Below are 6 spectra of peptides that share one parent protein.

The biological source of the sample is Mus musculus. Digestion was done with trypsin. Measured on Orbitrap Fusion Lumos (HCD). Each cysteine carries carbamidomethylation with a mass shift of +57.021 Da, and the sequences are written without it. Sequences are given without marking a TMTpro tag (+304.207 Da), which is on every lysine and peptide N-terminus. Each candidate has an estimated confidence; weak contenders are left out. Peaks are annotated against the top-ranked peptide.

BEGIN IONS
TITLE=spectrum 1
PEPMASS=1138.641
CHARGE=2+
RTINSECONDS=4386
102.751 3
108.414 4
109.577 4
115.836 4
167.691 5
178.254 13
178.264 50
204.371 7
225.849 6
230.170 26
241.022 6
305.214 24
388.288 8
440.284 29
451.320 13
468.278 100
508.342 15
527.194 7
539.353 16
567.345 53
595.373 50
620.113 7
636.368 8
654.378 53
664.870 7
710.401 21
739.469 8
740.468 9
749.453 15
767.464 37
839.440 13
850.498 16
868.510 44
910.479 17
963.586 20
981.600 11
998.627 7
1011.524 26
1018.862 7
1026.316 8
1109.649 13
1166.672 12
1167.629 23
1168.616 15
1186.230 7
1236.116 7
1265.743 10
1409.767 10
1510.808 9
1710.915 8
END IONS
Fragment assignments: 451.320 is y1 +K; 508.342 is y2 +G; 595.373 is y3 +S; 710.401 is y4 +D; 839.440 is y5 +E; 910.479 is y6 +A; 1011.524 is y7 +T; 468.278 is b1 +Y; 567.345 is b2 +V; 654.378 is b3 +S; 767.464 is b4 +L; 868.510 is b5 +T; 981.600 is b6 +I; 1109.649 is b7 +Q; 1166.672 is b8 +G; 1265.743 is b9 +V; 636.368 is b3-H2O; 749.453 is b4-H2O; 850.498 is b5-H2O; 963.586 is b6-H2O; 440.284 is a1; 539.353 is a2; 739.469 is a4; 305.214 is cleaved tag
Peptide matches: {"YVSLTIQGVTAEDSGK": 0.99}

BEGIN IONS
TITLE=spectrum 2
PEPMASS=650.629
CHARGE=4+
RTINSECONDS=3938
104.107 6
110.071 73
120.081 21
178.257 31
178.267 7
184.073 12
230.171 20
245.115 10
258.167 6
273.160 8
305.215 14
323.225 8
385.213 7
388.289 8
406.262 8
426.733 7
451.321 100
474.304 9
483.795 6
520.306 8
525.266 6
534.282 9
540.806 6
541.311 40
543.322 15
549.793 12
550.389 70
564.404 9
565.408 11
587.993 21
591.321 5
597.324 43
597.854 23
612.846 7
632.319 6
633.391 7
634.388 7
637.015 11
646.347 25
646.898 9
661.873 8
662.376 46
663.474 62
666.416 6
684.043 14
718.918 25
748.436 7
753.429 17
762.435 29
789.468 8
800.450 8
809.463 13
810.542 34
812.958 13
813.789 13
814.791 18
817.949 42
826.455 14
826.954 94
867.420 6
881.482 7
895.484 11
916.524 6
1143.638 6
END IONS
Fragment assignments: 451.321 is y1 +K; 550.389 is y2 +V; 663.474 is y3 +L; 810.542 is y4 +F; 474.304 is y5++ +H; 534.282 is b2 +ND; 483.795 is b3++ +K; 541.311 is b4++ +D; 597.854 is b5++ +I; 662.376 is b6++ +E; 718.918 is b7++ +L; 762.435 is b8++ +S; 826.954 is b9++ +E; 895.484 is b10++ +H; 597.324 is b10+++; 646.347 is b11+++ +F; 684.043 is b12+++ +L; 753.429 is b8-H2O++; 817.949 is b9-H2O++; 110.071 is imm H; 120.081 is imm F; 305.215 is cleaved tag
Peptide matches: {"NDKDIELSEHFLVK": 0.99}

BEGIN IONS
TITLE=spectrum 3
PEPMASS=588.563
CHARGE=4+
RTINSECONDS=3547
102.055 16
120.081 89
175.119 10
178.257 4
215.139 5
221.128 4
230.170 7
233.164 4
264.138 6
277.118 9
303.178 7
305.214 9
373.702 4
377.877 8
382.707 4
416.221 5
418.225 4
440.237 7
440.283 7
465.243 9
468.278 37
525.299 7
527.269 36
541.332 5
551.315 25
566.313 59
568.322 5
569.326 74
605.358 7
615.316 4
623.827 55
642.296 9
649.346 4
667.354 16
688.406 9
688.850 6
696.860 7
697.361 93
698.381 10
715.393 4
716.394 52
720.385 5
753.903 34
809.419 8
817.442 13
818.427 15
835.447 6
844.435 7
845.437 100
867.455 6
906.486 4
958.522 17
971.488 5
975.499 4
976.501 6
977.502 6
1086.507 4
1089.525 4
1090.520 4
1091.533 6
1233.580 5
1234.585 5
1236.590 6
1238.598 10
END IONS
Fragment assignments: 175.119 is y1 +R; 303.178 is y2 +Q; 440.237 is y3 +H; 527.269 is y4 +S; 264.138 is y4++; 642.296 is y5 +D; 566.313 is y7++ +GK; 377.877 is y7+++; 623.827 is y8++ +D; 416.221 is y8+++; 697.361 is y9++ +F; 465.243 is y9+++; 753.903 is y10++ +I; 818.427 is y11++ +E; 468.278 is b1 +Y; 569.326 is b2 +T; 716.394 is b3 +F; 845.437 is b4 +E; 958.522 is b5 +I; 615.316 is y8-NH3++; 688.850 is y9-NH3++; 809.419 is y11-H2O++; 551.315 is b2-H2O; 698.381 is b3-H2O; 440.283 is a1; 541.332 is a2; 817.442 is a4; 277.118 is int(FE); 605.358 is int(DGK); 720.385 is int(DGKD); 102.055 is imm E; 120.081 is imm F; 305.214 is cleaved tag
Peptide matches: {"YTFEIFDGKDSHQR": 0.99}

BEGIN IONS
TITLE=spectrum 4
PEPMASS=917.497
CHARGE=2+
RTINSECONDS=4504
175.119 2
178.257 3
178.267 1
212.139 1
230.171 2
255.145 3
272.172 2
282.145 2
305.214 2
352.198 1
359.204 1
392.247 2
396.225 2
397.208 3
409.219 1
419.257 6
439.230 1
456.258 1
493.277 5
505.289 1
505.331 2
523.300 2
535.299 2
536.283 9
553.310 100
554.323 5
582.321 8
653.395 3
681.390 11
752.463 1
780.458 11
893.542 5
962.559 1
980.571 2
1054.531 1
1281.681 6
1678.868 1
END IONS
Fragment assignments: 175.119 is y1 +R; 272.172 is y2 +P; 359.204 is y3 +S; 456.258 is y4 +P; 553.310 is y5 +P; 1054.531 is y9; 419.257 is b1 +N; 582.321 is b2 +Y; 681.390 is b3 +V; 780.458 is b4 +V; 893.542 is b5 +L; 980.571 is b6 +S; 1281.681 is b8 +WD; 255.145 is y2-NH3; 439.230 is y4-NH3; 535.299 is y5-H2O; 536.283 is y5-NH3; 962.559 is b6-H2O; 554.323 is a2; 653.395 is a3; 752.463 is a4; 282.145 is int(PPS); 305.214 is cleaved tag
Peptide matches: {"NYVVLSWDPPSPR": 0.99}

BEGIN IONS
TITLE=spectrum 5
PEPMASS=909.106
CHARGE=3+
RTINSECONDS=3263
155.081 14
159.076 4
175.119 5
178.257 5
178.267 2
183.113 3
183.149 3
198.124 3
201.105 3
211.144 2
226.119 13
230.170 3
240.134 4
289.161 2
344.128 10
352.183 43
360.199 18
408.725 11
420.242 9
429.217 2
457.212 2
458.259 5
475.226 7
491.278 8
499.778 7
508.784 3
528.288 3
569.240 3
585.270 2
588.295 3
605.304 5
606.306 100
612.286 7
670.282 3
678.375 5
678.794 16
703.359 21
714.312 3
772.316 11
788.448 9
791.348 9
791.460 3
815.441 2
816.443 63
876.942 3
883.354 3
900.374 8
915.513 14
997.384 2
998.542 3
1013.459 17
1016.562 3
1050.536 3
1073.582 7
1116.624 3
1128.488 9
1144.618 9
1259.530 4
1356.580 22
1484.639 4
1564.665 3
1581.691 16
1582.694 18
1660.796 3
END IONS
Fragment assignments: 175.119 is y1 +R; 289.161 is y2 +N; 360.199 is y3 +A; 475.226 is y4 +D; 612.286 is y5 +H; 772.316 is y6 +C; 900.374 is y7 +Q; 1013.459 is y8 +L; 1128.488 is y9 +D; 1259.530 is y10 +M; 1356.580 is y11 +P; 678.794 is y11++; 714.312 is y12++ +A; 1484.639 is y13 +G; 1581.691 is y14 +P; 791.348 is y14++; 420.242 is b1 +D; 491.278 is b2 +A; 606.306 is b3 +D; 703.359 is b4 +P; 816.443 is b5 +L; 915.513 is b6 +V; 1016.562 is b7 +T; 1073.582 is b8 +G; 1144.618 is b9 +A; 457.212 is y4-H2O; 883.354 is y7-NH3; 670.282 is y11-NH3++; 1564.665 is y14-NH3; 588.295 is b3-H2O; 998.542 is b7-H2O; 788.448 is a5; 1116.624 is a9; 155.081 is int(PG); 159.076 is int(TG); 183.149 is int(PL-CO); 211.144 is int(PL); 226.119 is int(GAP); 344.128 is int(PMD); 569.240 is int(PGAPMD); 585.270 is int(PMDLQ); 1582.694 is y14 M+1
Peptide matches: {"DADPLVTGAPGAPMDLQCHDANR": 0.99}

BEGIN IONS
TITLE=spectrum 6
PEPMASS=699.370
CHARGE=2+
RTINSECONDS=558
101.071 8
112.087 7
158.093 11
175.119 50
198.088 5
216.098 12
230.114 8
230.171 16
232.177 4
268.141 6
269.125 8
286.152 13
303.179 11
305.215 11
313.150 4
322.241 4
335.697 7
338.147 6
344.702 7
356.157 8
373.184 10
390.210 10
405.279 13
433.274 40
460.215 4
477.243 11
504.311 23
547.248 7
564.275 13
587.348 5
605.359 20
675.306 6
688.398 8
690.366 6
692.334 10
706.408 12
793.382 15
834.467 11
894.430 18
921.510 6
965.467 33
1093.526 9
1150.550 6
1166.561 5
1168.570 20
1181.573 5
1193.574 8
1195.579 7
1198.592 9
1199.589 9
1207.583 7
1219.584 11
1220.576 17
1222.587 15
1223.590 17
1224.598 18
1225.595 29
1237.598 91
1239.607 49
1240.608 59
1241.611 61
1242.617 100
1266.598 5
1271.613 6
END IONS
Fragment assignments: 175.119 is y1 +R; 303.179 is y2 +Q; 390.210 is y3 +S; 477.243 is y4 +S; 564.275 is y5 +S; 692.334 is y6 +Q; 793.382 is y7 +T; 894.430 is y8 +T; 965.467 is y9 +A; 433.274 is b1 +Q; 504.311 is b2 +A; 605.359 is b3 +T; 706.408 is b4 +T; 834.467 is b5 +Q; 158.093 is y1-NH3; 286.152 is y2-NH3; 373.184 is y3-NH3; 460.215 is y4-NH3; 547.248 is y5-NH3; 675.306 is y6-NH3; 587.348 is b3-H2O; 688.398 is b4-H2O; 405.279 is a1; 690.366 is p-H2O++; 101.071 is imm Q; 112.087 is imm R-NH3; 305.215 is cleaved tag
Peptide matches: {"QATTQSSSQR": 0.99}

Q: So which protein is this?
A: Myomesin 2 (Myom2, Q14BI5).

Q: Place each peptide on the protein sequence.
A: QATTQSSSQR (37-46), DADPLVTGAPGAPMDLQCHDANR (374-396), NYVVLSWDPPSPR (525-537), YTFEIFDGKDSHQR (1301-1314), NDKDIELSEHFLVK (1381-1394), YVSLTIQGVTAEDSGK (1400-1415).

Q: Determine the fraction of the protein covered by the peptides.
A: The coverage comes to 90 of 1463 residues, or 6%.